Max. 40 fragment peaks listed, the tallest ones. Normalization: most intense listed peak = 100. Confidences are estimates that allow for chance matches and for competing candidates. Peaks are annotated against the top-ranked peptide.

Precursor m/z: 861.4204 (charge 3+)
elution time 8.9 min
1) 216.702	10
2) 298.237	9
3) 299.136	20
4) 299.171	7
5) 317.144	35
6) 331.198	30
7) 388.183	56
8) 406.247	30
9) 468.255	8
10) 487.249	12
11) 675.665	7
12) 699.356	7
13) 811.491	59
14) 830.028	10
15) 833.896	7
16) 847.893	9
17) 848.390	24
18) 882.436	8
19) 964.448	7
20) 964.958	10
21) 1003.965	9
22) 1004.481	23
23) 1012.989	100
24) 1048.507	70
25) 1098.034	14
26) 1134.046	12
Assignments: 331.198 (y(3) +PSK), 468.255 (y(4) +H), 882.436 (y(9)), 964.448 (y(20)++), 1012.989 (y(21)++ +P), 1048.507 (y(22)++ +A), 1098.034 (y(23)++ +V), 317.144 (b(3) +STQ), 388.183 (b(4) +A), 487.249 (b(5) +V), 1003.965 (y(21)-H2O++), 1004.481 (y(21)-NH3++), 299.136 (b(3)-H2O), 299.171 (internal QAV), 964.958 (y(20)++ 13C)
Ranked matches:
#1 STQAVAPGQAAHSGQTAHSGQAAHPSK, 90%
Elemental formula: C106H168N38O38; Calculated monoisotopic mass: 2581.2382 Da; Precursor error: +0.5 ppm; Explained intensity: 69%; Protein match: Reductase flavoprotein subunit (FRAAL3038, Q0RLC3); Taxon: Frankia alni; Order taken from the database: S1-Q3, G8-H18, S19-A23, P25-K27

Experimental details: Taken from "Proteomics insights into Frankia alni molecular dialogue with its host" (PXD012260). Organism: Frankia alni ACN14a. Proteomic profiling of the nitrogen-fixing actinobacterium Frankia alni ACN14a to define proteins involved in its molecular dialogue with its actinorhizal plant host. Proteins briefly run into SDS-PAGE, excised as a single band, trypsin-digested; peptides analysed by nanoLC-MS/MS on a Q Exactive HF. Proteins were proteolysed with trypsin.